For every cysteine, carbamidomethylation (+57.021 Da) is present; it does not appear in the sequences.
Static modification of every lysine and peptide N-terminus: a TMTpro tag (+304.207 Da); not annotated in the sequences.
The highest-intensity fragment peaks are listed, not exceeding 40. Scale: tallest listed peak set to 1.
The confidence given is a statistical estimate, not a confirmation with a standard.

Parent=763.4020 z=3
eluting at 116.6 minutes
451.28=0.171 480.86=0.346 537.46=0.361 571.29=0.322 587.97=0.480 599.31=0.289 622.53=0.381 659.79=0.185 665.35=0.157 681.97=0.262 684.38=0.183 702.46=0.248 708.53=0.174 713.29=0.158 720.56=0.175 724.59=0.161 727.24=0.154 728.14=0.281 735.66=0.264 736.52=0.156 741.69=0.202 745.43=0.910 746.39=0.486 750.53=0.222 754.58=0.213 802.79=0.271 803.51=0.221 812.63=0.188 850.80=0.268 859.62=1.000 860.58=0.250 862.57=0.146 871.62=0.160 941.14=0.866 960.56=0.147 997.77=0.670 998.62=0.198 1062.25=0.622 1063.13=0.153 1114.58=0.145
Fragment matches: 537.46 -> b8^2+ | 571.29 -> y4 | 587.97 -> b9^2+ | 622.53 -> b10-H2O^2+ | 684.38 -> y5 | 802.79 -> b13^2+ | 859.62 -> b14^2+ | 941.14 -> b15^2+ | 960.56 -> b7 | 997.77 -> b16^2+ | 1062.25 -> b17^2+ | 1114.58 -> y9
Sequence: AVVGEEALTSDDLLYLEF
Confidence: 60%
Not ruled out: none
Measured neutral mass: 2287.184 Da

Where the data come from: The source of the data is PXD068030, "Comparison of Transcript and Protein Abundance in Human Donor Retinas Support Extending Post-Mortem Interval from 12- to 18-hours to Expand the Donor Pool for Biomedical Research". Origin (species): Homo sapiens. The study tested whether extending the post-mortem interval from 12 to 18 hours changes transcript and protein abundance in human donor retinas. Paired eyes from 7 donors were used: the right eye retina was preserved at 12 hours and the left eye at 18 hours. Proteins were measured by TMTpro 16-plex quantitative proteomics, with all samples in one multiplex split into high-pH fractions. The sample: material: retina (macular punch inferior to fovea); mixed in multiplex: post-mortem interval 12 h and 18 h, 7 donors; fraction: high pH fraction 21% acetonitrile. The peptides result from digestion with trypsin. MS/MS on Orbitrap Eclipse, fragmentation by CID. Low-resolution MS/MS; allow 0.5 m/z on fragment masses.